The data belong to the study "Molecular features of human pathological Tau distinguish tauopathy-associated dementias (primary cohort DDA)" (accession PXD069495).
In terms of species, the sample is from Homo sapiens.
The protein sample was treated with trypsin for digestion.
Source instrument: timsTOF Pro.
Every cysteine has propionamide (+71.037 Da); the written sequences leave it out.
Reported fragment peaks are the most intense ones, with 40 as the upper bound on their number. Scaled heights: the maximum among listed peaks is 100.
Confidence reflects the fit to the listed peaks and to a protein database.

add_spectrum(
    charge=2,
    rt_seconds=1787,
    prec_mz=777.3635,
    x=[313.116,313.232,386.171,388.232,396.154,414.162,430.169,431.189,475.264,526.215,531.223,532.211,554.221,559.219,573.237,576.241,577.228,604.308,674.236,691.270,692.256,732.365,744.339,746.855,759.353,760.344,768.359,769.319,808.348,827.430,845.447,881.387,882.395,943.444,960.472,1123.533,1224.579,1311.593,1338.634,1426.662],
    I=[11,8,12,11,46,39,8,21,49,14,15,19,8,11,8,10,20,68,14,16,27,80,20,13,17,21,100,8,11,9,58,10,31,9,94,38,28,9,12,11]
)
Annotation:
388.23 y3
475.26 y4
604.31 y5
732.37 y6
845.45 y7
960.47 y8
1123.53 y9
1224.58 y10
1338.63 y11
431.19 b4
827.43 y7-H2O
943.44 y8-NH3
313.12 b3-NH3
414.16 b4-NH3
576.24 b5-H2O
577.23 b5-NH3
691.27 b6-H2O
692.26 b6-NH3
768.36 parent-H2O 2+
Call: QSNTYDLQESNVR (0.99)
Modifications: none | Calculated monoisotopic mass: 1552.7118 Da | Mass error: +0.4 ppm | Intensity explained: 69% | From protein: Septin-6 (SEPTIN6, Q14141) | Residues: 82-94 | Organism: Homo sapiens | Termini: one end was not made by the enzyme | Stretches of unproven order: Q1-S2, N11-R13